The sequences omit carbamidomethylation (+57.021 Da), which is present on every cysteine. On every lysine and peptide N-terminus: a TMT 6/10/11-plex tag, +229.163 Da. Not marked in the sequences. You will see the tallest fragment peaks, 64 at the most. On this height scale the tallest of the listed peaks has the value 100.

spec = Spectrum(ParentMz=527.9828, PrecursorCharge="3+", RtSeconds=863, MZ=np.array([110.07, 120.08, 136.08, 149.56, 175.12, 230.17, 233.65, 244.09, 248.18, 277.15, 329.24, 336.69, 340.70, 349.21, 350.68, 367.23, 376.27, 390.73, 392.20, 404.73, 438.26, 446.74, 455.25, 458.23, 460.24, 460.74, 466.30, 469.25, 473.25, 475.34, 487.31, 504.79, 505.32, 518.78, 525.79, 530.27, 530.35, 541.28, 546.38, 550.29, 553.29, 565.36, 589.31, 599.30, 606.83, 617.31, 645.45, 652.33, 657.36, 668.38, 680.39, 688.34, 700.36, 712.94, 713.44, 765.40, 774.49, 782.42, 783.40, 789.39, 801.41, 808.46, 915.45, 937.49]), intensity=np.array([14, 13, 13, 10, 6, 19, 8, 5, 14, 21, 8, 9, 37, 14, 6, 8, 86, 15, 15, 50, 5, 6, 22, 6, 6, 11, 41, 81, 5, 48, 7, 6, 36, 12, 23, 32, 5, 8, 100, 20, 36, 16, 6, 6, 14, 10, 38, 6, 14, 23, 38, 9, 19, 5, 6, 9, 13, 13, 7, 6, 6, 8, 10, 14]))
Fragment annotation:
immonium H: 110.07
cleaved tag: 230.17
b2++: 233.65
DQ internal: 244.09
b1: 329.24
b4++: 340.70
y1: 376.27
b5++: 404.73
b6-H2O++: 460.24
b6-NH3++: 460.74
b2: 466.30
b6++: 469.25
y2: 475.34
b7++: 518.78
y3: 546.38
b3: 565.36
y4: 645.45
b4: 680.39
y5: 774.49
b5: 808.46
b6: 937.49
Interpretation: VHVDQEVAVK 99%
Elemental formula: C65[13C]8H122N16[15N]2O20
Precursor mass error: -1.7 ppm
Matched intensity: 55%
Backbone bonds with an ion: 9 of 9
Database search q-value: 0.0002
From protein: Delta(24)-sterol reductase (CTHT_0043670, G0S8W5)
Location: 457-466
Species: Chaetomium thermophilum
Residues the ladder does not order: none

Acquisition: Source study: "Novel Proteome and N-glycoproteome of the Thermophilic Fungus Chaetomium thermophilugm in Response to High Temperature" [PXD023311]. The sample material stems from Thermochaetoides thermophila. Proteolysis was carried out with trypsin. Fragmentation: HCD; instrument: Q Exactive Plus.